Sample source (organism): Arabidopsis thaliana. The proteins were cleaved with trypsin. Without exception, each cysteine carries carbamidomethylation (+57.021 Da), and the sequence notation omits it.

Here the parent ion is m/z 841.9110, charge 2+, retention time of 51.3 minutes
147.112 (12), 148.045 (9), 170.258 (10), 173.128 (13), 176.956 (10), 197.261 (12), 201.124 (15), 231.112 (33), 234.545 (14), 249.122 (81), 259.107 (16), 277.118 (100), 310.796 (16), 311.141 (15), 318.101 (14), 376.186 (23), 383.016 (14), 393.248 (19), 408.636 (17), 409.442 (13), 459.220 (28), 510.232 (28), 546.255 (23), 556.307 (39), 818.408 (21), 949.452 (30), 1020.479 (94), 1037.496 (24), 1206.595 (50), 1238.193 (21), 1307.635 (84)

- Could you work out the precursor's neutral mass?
  1681.807 Da, from (m/z − 1.00728) × 2.

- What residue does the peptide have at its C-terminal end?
  Lysine [K].

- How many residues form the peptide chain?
  14 residues long.

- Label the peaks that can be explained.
  y1 147.112
internal VT-CO 173.128
internal VT 201.124
a2 249.122
b2-H2O 259.107
b2 277.118
internal YF 311.141
b3 376.186
y3 393.248
b4-H2O 459.220
b5-H2O 546.255
y4 556.307
y6 818.408
y7 949.452
y8 1020.479
y10 1206.595
y11 1307.635

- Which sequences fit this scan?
  EFVTSVAMFDYFVK
Confidence: high

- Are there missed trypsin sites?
  Missed sites: 0.

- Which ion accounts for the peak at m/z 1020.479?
  m/z 1020.479, ion y8, the last 8 residues (AMFDYFVK), charge 1+.